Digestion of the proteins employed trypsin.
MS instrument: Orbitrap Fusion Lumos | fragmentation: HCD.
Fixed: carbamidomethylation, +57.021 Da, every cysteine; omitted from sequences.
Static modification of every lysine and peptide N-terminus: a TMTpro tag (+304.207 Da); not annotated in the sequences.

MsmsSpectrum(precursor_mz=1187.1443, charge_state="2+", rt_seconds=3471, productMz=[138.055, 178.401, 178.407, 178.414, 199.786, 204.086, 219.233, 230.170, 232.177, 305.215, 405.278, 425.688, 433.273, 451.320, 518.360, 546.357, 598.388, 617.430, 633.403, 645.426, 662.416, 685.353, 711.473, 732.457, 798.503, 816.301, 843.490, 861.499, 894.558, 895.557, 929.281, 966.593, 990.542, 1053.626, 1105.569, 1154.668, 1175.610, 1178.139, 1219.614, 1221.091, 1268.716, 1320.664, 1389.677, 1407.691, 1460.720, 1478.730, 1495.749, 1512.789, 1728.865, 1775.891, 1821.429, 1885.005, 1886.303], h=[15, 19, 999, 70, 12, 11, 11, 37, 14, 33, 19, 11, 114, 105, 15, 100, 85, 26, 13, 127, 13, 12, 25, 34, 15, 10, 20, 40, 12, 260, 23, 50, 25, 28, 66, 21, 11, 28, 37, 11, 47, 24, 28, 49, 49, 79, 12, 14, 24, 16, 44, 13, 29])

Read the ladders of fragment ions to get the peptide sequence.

The precursor sits at m/z 1187.1443 with charge 2+, so the neutral mass is 2372.274 Da.

The y ladder begins at 19.018 (water plus a proton) and is read from the C-terminus:
y1 451.320: +432.302 = K(+304.21)
y2 598.388: +147.068 = F
y3 711.473: +113.085 = L/I
y4 798.503: +87.030 = S
y5 895.557: +97.054 = P
y6 966.593: +71.036 = A
y7 1053.626: +87.033 = S
y8 1154.668: +101.042 = T
y9 1268.716: +114.048 = N
y11 1512.789: +244.073 = a gap that could be D + E, or M(+15.99) + P
y13 1728.865: +216.076 = a gap that could be D + T, or E + S
Mass difference, last y ion to MH+: 644.42 = an unassigned stretch

b series, N-terminal end first, starting from the mass of a proton (1.007):
b1 433.273: +432.266 = Q with the terminal +304.21
b2 546.357: +113.084 = L/I
b3 645.426: +99.069 = V
b4 732.457: +87.031 = S
b5 861.499: +129.042 = E
b6 990.542: +129.043 = E
b7 1105.569: +115.027 = D
b8 1219.614: +114.045 = N
b9 1320.664: +101.050 = T
b10 1407.691: +87.027 = S
b11 1478.730: +71.039 = A
b 1775.891: +297.161 = an unassigned stretch
From: last b ion; to: whole peptide (MH+ - H2O); difference: 579.38 = a gap that could be F + K(+304.21)

Match: QLVSEEDNTSAPSLFK, calculated mass 2372.272 Da. The masses do not tell L from I, so that choice is not read from the ladders.

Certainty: 99%
Peak assignments: 305.215 (tag ion), 405.278 (a1), 433.273 (b1), 451.320 (y1), 518.360 (a2), 546.357 (b2), 598.388 (y2), 617.430 (a3), 645.426 (b3), 711.473 (y3), 732.457 (b4), 798.503 (y4), 843.490 (b5-H2O), 861.499 (b5), 895.557 (y5), 966.593 (y6), 990.542 (b6), 1053.626 (y7), 1105.569 (b7), 1154.668 (y8), 1178.139 (prec-H2O^2+), 1219.614 (b8), 1268.716 (y9), 1320.664 (b9), 1389.677 (b10-H2O), 1407.691 (b10), 1460.720 (b11-H2O), 1478.730 (b11), 1495.749 (y11-NH3), 1512.789 (y11), 1728.865 (y13), 1775.891 (b14)